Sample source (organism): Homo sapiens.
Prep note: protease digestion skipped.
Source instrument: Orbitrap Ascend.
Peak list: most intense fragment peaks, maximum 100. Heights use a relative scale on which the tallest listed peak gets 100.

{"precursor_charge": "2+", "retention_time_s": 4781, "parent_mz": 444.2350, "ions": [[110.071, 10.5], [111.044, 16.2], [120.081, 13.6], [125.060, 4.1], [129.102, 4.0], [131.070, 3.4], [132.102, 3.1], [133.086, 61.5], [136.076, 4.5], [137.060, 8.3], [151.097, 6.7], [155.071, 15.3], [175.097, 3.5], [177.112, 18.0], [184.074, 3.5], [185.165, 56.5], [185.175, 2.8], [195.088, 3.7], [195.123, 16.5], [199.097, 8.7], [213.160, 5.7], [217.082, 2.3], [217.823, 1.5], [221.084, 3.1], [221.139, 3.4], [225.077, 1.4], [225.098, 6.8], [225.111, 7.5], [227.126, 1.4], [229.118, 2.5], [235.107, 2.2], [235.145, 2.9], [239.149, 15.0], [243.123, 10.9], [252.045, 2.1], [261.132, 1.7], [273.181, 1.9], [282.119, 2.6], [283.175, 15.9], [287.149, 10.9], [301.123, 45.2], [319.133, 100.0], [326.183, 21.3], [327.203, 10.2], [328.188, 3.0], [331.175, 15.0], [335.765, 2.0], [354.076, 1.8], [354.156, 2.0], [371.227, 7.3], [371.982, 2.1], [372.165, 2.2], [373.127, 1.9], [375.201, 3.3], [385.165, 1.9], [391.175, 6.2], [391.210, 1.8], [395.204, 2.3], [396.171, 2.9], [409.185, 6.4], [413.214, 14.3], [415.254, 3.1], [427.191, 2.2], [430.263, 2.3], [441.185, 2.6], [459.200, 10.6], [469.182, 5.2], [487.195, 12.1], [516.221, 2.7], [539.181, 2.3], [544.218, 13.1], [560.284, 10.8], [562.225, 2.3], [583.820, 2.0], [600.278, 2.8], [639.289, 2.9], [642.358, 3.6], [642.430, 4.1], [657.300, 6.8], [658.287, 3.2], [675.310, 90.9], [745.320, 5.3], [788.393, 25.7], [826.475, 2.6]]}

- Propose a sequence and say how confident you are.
  1. VIDFSHGL - 0.99

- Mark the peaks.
  - y1, 132.102
- y3, 326.183
- y4, 413.214
- y5, 560.284
- y6, 675.310
- y7, 788.393
- b2, 213.160
- b3, 328.188
- y4-H2O, 395.204
- y6-H2O, 657.300
- a2, 185.165
- internal SHG, 282.119
- internal FSH-H2O, 354.156
- internal FSH, 372.165
- internal DFSH, 487.195
- imm(H), 110.071
- imm(F), 120.081

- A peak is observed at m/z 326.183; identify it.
  Peak m/z 326.183 -> y3: the last 3 residues (HGL), charge 1+.

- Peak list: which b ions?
  b2 and b3.

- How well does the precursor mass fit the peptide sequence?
  The calculated m/z is 444.2347, so the error is +0.7 ppm.